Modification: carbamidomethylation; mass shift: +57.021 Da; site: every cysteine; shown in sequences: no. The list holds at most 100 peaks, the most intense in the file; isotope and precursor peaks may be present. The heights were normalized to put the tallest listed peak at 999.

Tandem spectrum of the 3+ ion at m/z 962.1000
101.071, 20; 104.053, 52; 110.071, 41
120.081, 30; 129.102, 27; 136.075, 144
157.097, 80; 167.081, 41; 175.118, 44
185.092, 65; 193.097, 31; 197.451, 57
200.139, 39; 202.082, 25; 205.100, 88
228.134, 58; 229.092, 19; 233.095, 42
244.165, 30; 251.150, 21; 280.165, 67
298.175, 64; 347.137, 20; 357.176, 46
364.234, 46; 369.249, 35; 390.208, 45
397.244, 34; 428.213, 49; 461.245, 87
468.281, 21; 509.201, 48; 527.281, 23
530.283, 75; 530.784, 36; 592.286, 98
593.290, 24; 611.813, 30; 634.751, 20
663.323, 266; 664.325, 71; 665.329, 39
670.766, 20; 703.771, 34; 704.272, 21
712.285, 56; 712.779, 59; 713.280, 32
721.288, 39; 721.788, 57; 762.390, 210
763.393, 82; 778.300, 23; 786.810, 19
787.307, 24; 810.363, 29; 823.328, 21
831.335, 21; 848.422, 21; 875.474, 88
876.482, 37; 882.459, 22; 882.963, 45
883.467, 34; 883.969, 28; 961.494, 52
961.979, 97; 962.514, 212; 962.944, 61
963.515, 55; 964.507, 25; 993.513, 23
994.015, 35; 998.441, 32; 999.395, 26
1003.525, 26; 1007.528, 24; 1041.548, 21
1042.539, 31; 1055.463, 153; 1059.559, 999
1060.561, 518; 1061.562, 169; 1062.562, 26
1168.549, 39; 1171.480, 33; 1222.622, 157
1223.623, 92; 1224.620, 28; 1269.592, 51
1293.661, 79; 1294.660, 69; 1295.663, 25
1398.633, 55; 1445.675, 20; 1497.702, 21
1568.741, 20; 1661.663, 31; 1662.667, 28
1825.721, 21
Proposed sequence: TMNNSAENHTANSSMAYPSLVAMASQR at M+1
Confidence in the match: 90%
Modifications: none
Monoisotopic mass: 2882.2746 Da
Matched intensity: 70%
Bonds covered: 15 of 26
Observed mass: 2883.278 Da (M+1 peak)
Order not shown by the fragments: T1-M2, N4-S5, A6-H9, T10-A11, N12-M15, P18-S19, S25-Q26
Explained peaks: 101.071 Imm-Q | 104.053 Imm-M | 110.071 Imm-H | 136.075 Imm-Y | 157.097 internal PS-CO | 167.081 internal PS-H2O | 175.118 y1 | 185.092 internal PS | 202.082 internal NS | 205.100 a2 | 229.092 internal NN | 233.095 b2 | 280.165 internal PSL-H2O | 298.175 internal PSL | 347.137 b3 | 390.208 y3 | 397.244 internal PSLV | 461.245 y4 | 468.281 internal PSLVA | 530.283 y10(2+) | 530.784 y10(2+) iso1 | 592.286 y5 | 593.290 y5 iso1 | 611.813 y11(2+) | 634.751 b12-NH3(2+) | 663.323 y6 | 664.325 y6 iso1 | 665.329 y6 iso2 | 721.288 b14-H2O(2+) | 721.788 b14-NH3(2+) | 762.390 y7 | 763.393 y7 iso1 | 786.810 b15-H2O(2+) | 787.307 b15-NH3(2+) | 831.335 b16(2+) | 875.474 y8 | 876.482 y8 iso1 | 999.395 b9 | 1041.548 y10-H2O | 1042.539 y10-NH3 | 1059.559 y10 | 1060.561 y10 iso1 | 1061.562 y10 iso2 | 1062.562 y10 iso3 | 1168.549 y22(2+) | 1171.480 b11 | 1222.622 y11 | 1223.623 y11 iso1 | 1224.620 y11 iso2 | 1293.661 y12 | 1294.660 y12 iso1 | 1295.663 y12 iso2 | 1661.663 b16 | 1662.667 b16 iso1

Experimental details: This sample is of Homo sapiens origin. Sample details: strain: HEK293; material: cells; extract: total proteome; method: SILAC labelling; fraction: 04. Protease for the digest: trypsin. Which fragmentation method? HCD.